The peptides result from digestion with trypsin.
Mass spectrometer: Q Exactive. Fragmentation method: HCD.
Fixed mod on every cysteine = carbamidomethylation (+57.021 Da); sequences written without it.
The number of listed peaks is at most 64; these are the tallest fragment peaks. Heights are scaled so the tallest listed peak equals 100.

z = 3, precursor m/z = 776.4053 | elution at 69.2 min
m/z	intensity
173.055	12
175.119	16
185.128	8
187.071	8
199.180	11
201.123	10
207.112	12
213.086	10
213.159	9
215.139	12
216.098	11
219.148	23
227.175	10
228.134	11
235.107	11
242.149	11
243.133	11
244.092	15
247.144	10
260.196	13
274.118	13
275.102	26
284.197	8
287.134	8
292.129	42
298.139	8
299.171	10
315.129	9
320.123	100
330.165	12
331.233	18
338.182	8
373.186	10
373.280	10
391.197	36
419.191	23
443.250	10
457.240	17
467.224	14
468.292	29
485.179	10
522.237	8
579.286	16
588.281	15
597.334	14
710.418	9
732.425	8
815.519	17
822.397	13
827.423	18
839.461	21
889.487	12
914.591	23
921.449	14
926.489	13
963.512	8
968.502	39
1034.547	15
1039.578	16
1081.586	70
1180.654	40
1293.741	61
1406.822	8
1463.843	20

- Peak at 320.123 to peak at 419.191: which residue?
  A difference of 99.068 is observed; it matches valine (V), residue mass 99.068.

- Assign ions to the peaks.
  260.196 y2, 331.233 y3, 468.292 y4, 1180.654 y10, 1293.741 y11, 1406.822 y12, 1463.843 y13, 732.425 y13^2, 889.487 y17^2, 173.055 b2, 320.123 b3, 419.191 b4, 292.129 a3, 391.197 a4, 242.149 int AGI, 244.092 int GEG, 284.197 int GIL, 299.171 int GAGI, 315.129 int GEGA

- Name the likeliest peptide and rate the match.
  DGFVMGEGAGILILEELDHALK
How sure: 0.99

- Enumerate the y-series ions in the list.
  y2, y3, y4, y10, y11, y12, y13 and y17.

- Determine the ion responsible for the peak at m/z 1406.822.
  The peak at m/z 1406.822 is the ion y12, which here means the last 12 residues (ILILEELDHALK), charge 1+.

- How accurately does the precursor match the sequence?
  The calculated m/z comes out at 776.4032, for an error of +2.7 ppm.